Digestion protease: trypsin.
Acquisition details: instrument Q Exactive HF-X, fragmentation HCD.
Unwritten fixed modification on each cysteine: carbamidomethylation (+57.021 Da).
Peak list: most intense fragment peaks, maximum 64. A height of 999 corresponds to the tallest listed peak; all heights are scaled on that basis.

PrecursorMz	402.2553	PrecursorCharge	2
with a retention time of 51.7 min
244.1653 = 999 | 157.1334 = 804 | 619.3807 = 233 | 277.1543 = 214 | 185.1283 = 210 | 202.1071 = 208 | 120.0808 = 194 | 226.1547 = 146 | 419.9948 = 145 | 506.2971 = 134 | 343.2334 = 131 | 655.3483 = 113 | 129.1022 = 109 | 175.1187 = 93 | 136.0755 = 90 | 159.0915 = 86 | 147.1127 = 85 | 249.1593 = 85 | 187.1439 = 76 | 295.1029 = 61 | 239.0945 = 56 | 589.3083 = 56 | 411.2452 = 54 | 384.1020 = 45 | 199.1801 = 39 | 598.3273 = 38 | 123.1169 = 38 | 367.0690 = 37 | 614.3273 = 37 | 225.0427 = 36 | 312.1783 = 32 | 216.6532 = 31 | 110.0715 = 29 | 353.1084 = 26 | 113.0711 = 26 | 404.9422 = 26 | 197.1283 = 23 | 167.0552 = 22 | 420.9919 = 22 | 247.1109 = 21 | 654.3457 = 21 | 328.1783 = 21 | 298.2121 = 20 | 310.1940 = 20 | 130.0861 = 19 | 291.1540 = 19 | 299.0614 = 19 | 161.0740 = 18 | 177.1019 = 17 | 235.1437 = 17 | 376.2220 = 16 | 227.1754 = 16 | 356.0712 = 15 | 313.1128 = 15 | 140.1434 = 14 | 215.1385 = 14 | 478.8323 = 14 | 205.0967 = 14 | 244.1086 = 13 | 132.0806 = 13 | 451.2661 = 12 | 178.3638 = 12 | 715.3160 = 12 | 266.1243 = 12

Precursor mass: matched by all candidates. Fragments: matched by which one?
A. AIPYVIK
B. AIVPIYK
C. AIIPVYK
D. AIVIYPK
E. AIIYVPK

The answer is E.

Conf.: probable, 95%
Labelled peaks: 129.1022: y1-H2O+, 130.0861: y1-NH3+, 136.0755: immonium Y, 147.1127: y1+, 157.1334: a2+, 185.1283: b2+, 197.1283: VP internal, 199.1801: II-CO internal, 226.1547: y2-H2O+, 227.1754: II internal, 244.1653: y2+, 249.1593: IY-CO internal, 277.1543: IY internal, 298.2121: b3+, 310.1940: y5++, 343.2334: y3+, 376.2220: IYV internal, 506.2971: y4+, 619.3807: y5+